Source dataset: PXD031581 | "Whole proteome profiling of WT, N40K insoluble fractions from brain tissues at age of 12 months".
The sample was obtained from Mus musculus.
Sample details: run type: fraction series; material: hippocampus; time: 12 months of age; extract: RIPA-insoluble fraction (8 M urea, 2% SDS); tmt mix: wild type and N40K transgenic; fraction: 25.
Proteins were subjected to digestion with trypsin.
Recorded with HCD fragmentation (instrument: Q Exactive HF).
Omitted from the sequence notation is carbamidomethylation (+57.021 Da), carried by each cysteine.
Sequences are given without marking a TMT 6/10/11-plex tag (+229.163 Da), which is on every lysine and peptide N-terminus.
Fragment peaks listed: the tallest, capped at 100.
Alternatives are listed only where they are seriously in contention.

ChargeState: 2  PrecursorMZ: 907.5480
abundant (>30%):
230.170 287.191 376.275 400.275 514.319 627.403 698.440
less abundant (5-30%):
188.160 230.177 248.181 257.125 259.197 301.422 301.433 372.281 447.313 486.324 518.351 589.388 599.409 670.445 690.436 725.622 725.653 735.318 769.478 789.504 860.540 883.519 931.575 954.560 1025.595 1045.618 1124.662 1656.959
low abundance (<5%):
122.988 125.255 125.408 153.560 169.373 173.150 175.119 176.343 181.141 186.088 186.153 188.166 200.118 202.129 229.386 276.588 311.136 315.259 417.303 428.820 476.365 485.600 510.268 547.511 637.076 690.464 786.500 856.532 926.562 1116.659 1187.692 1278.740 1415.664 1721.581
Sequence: GLNLAANAAVTAAAK (99%)
Chemical formula: C74[13C]8H142N20[15N]2O23 | Calculated mass: 1813.0827 Da | Error: -0.7 ppm | Matched intensity: 79% | Cleavages seen: 14 of 14 | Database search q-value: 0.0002 | Protein: Receptor expression-enhancing protein 2 (Reep2, Q8VCD6) | Protein positions: 125-139 | Organism: Mus musculus | Observed mass: 1813.081 Da | Order not fixed by the main ion series: none
Matched peaks: int AN (186.088) | tag ion (230.170) | int AAN (257.125) | a1 (259.197) | b1 (287.191) | a2 (372.281) | y1 (376.275) | b2 (400.275) | y2 (447.313) | a3 (486.324) | b3 (514.319) | y3 (518.351) | y4 (589.388) | a4 (599.409) | b4 (627.403) | a5 (670.445) | y5 (690.436) | b5 (698.440) | b6 (769.478) | y6 (789.504) | y7 (860.540) | b7 (883.519) | a8 (926.562) | y8 (931.575) | b8 (954.560) | b9 (1025.595) | y9 (1045.618) | y10 (1116.659) | b10 (1124.662) | y11 (1187.692) | b12-18 (1278.740)